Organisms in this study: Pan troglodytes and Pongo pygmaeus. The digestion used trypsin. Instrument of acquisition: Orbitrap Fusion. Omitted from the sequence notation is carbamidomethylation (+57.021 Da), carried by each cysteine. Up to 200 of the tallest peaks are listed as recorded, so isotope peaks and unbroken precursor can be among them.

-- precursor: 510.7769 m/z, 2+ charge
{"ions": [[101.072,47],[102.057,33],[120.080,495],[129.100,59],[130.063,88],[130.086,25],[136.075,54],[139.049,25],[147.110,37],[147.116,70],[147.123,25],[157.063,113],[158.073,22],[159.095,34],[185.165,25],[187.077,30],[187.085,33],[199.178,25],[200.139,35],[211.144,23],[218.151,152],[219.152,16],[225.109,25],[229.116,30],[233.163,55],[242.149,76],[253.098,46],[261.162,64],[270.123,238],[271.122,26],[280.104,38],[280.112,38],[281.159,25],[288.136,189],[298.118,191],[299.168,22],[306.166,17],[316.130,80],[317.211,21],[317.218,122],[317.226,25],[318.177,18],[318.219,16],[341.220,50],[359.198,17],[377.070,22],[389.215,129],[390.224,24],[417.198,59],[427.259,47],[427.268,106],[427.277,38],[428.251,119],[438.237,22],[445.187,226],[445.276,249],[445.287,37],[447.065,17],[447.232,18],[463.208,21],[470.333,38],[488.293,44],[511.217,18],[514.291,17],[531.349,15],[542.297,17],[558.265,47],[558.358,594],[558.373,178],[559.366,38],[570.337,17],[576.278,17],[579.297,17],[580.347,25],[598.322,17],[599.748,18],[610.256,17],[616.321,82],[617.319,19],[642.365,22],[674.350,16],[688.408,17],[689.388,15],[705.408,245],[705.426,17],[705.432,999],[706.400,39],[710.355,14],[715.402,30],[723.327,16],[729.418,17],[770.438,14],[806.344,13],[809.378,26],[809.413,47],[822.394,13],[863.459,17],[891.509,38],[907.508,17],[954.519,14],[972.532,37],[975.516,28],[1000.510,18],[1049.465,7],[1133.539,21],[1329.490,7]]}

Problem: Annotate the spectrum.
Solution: Q immonium at 101.072, F immonium at 120.080, y1-NH3 at 130.086, y1 at 147.110, y2-H2O at 200.139, y2 at 218.151, y2 M+1 at 219.152, internal LQ at 242.149, a2 at 288.136, b2-H2O at 298.118, b2 at 316.130, y3 at 317.218, y3 M+1 at 318.219, internal LQV at 341.220, y4-H2O at 427.268, y4-NH3 at 428.251, b3-H2O at 445.187, y4 at 445.276, b4-H2O at 558.265, y5 at 558.358, y5 M+1 at 559.366, b4 at 576.278, y6-NH3 at 688.408, y6 at 705.432, y7 at 891.509

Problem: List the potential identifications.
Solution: {"EWFLQVAK": 0.99}

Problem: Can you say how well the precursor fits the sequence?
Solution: Error in ppm: -4.7 (calculated m/z 510.7793).